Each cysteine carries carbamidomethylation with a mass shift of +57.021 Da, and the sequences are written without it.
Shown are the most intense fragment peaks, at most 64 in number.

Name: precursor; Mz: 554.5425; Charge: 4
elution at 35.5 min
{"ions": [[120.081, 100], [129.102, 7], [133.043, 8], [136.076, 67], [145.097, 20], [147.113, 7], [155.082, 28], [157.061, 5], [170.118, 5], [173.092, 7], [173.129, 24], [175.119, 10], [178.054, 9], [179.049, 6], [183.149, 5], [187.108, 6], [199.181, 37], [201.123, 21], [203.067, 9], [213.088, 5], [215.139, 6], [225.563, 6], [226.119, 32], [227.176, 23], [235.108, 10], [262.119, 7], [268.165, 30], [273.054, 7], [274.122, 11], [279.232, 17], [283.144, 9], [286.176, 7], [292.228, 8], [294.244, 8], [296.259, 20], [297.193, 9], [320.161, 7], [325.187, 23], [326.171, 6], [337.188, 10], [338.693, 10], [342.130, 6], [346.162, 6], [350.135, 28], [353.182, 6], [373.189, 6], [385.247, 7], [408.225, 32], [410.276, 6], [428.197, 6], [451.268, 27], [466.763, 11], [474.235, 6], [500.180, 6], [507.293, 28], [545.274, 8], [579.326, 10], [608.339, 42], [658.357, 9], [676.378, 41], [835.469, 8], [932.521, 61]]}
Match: ATLVCLISDFYPGAVTVAW[Trp->Kynurenin]K (90%)
PTMs: oxidation to kynurenine on W19
Calculated mass: 2214.1395 Da
Bond coverage: 12 of 19
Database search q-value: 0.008
Measured neutral mass: 2214.141 Da
Order not fixed by the main ion series: A1-T2, I7-Y11, G13-V15
Matched peaks: 147.113 y1; 337.188 y2; 408.225 y3; 507.293 y4; 608.339 y5; 835.469 y8; 932.521 y9; 466.763 y9++; 173.092 b2; 286.176 b3; 385.247 b4; 545.274 b5; 658.357 b6; 129.102 y1-H2O; 320.161 y2-NH3; 155.082 b2-H2O; 268.165 b3-H2O; 145.097 a2; 173.129 int(IS-CO); 199.181 int(LI-CO); 201.123 int(IS); 203.067 int(SD); 215.139 int(TL); 226.119 int(PGA); 227.176 int(LI); 262.119 int(AW[Trp->Kynurenin]); 274.122 int(CL); 325.187 int(PGAV); 350.135 int(SDF); 373.189 int(LVC); 474.235 int(TLVC); 120.081 Imm-F; 133.043 Imm-C(cam); 136.076 Imm-Y

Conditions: The biological material was derived from Homo sapiens. Sample details: material: sputum. Enzyme used for proteolysis: trypsin. Note that the instrument was Q Exactive HF.